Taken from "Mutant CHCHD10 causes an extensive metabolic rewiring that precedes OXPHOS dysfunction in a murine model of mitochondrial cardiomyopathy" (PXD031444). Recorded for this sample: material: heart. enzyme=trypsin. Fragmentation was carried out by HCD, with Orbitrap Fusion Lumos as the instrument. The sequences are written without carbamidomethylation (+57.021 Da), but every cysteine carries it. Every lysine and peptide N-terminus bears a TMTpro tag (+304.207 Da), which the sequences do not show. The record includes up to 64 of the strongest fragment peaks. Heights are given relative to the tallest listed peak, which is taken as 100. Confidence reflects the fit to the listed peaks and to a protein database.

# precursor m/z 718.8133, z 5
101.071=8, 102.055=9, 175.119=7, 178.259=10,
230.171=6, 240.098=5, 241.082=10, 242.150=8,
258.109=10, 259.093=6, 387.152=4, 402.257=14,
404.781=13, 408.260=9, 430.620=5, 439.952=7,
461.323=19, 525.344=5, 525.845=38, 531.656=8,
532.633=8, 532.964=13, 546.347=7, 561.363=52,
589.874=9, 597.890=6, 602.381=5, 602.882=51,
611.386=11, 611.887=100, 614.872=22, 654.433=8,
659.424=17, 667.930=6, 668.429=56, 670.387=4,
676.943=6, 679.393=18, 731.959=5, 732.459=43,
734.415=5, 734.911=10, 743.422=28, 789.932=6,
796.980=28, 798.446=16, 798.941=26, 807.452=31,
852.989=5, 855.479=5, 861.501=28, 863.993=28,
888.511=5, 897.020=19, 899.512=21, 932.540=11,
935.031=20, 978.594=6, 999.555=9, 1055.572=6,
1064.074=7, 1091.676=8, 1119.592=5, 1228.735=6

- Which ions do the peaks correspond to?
  y1: 175.12
y5: 978.59
y6: 1091.68
y6++: 546.35
y7: 1228.74
y7++: 614.87
y8++: 679.39
y9++: 743.42
y10++: 807.45
y11++: 863.99
y12++: 899.51
y13++: 935.03
y14++: 999.56
y15++: 1064.07
b2++: 404.78
b3++: 461.32
b4++: 525.85
b5++: 561.36
b6++: 611.89
b7++: 668.43
b8++: 732.46
b9++: 796.98
b10++: 861.50
b11++: 897.02
b12++: 932.54
y8-H2O++: 670.39
y9-H2O++: 734.42
y9-NH3++: 734.91
y10-H2O++: 798.45
y10-NH3++: 798.94
y11-NH3++: 855.48
y16-NH3++: 1119.59
b6-H2O++: 602.88
b7-H2O++: 659.42
b10-NH3++: 852.99
b11-NH3++: 888.51
internal-QE-H2O: 240.10
internal-EE-H2O: 241.08
internal-LQ: 242.15
internal-QE: 258.11
internal-EE: 259.09
internal-QEE: 387.15
immonium Q: 101.07
immonium E: 102.06

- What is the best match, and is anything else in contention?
  1) AKLEATLQEEAAIQQEHLEELKR (0.99)

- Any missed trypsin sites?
  The sequence shows 2: after K2 and K22.

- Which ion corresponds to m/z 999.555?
  It is y14++ at m/z 999.555: the last 14 residues (EAAIQQEHLEELKR), charge 2+.

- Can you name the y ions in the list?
  y1, y5, y6, y7, y8, y9, y10, y11, y12, y13, y14 and y15.